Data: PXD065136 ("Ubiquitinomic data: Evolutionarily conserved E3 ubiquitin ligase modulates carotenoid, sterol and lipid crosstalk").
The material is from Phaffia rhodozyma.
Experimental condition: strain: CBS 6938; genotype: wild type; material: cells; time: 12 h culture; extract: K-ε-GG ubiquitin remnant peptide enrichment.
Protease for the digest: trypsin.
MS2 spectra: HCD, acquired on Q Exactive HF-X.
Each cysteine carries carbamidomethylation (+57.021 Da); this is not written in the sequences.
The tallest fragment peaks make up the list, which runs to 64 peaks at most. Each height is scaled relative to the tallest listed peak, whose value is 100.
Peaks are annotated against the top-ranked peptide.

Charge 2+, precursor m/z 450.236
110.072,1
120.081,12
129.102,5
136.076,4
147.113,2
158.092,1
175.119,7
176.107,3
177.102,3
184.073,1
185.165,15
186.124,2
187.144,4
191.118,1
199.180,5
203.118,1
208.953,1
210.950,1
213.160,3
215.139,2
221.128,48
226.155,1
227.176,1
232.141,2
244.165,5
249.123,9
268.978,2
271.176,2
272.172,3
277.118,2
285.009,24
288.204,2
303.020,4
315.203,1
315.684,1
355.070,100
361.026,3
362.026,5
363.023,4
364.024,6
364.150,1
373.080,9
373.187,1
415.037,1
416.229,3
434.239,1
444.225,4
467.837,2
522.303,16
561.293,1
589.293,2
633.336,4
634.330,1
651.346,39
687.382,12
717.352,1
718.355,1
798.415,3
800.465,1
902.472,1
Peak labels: 120.08 is F immonium; 136.08 is Y immonium; 158.09 is y1-NH3; 175.12 is y1; 221.13 is a2; 249.12 is b2; 271.18 is y2-NH3; 288.20 is y2; 364.15 is int EAY; 434.24 is y3-NH3; 522.30 is y4; 633.34 is y5-H2O; 651.35 is y5; 798.42 is y6
Peptide call: TFEAYIR
Probability correct: 0.99
Modified residues: none | Chemical formula: C42H62N10O12 | Monoisotopic mass: 898.4549 Da | Bond coverage: 5 of 6 | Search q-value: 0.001 | From protein: Glycosyltransferase, DXD sugar-binding motif (A0A0F7SSD3) | Residues: 836-842 | Stretches of unproven order: A4-Y5